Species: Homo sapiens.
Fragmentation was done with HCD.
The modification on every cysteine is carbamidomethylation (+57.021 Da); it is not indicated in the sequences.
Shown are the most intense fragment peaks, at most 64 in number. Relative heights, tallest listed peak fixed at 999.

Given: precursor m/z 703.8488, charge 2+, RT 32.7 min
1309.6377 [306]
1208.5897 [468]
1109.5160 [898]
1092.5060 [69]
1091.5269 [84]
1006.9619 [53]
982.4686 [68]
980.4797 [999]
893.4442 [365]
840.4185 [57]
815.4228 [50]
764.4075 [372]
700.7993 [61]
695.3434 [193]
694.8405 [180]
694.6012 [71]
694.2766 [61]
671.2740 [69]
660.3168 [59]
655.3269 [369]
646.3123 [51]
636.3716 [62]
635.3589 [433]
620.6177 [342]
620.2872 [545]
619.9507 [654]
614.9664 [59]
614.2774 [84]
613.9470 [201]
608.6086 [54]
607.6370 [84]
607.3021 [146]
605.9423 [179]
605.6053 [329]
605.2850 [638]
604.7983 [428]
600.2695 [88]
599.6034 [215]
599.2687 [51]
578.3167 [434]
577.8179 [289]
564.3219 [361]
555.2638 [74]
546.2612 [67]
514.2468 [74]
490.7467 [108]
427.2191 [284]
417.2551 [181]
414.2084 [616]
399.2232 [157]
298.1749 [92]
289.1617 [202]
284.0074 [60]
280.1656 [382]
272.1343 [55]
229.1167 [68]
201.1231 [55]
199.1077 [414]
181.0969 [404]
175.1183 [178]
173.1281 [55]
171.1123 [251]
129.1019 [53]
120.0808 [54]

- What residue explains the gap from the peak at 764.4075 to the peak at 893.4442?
  Here the gap is 129.0367, a match for glutamate (E) with its residue mass of 129.0426.

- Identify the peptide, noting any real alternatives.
  PTVESEEAFKNR (confident)

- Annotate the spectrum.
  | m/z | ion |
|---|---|
| 120.0808 | immonium F |
| 171.1123 | a(2) |
| 173.1281 | int(TV-CO) |
| 175.1183 | y(1) |
| 181.0969 | b(2)-H2O |
| 199.1077 | b(2) |
| 201.1231 | int(TV) |
| 229.1167 | int(VE) |
| 272.1343 | y(2)-NH3 |
| 280.1656 | b(3)-H2O |
| 289.1617 | y(2) |
| 298.1749 | b(3) |
| 399.2232 | a(4) |
| 417.2551 | y(3) |
| 427.2191 | b(4) |
| 490.7467 | y(8)(2+) |
| 514.2468 | b(5) |
| 546.2612 | y(9)-H2O(2+) |
| 555.2638 | y(9)(2+) |
| 564.3219 | y(4) |
| 604.7983 | y(10)(2+) |
| 635.3589 | y(5) |
| 646.3123 | y(11)-H2O(2+) |
| 655.3269 | y(11)(2+) |
| 694.8405 | prec-H2O(2+) |
| 695.3434 | prec-NH3(2+) |
| 764.4075 | y(6) |
| 893.4442 | y(7) |
| 980.4797 | y(8) |
| 1091.5269 | y(9)-H2O |
| 1092.5060 | y(9)-NH3 |
| 1109.5160 | y(9) |
| 1208.5897 | y(10) |
| 1309.6377 | y(11) |

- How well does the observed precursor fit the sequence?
  theoretical_mz=703.8492; error=-0.5 ppm.

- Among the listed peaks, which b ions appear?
  b2, b3, b4 and b5.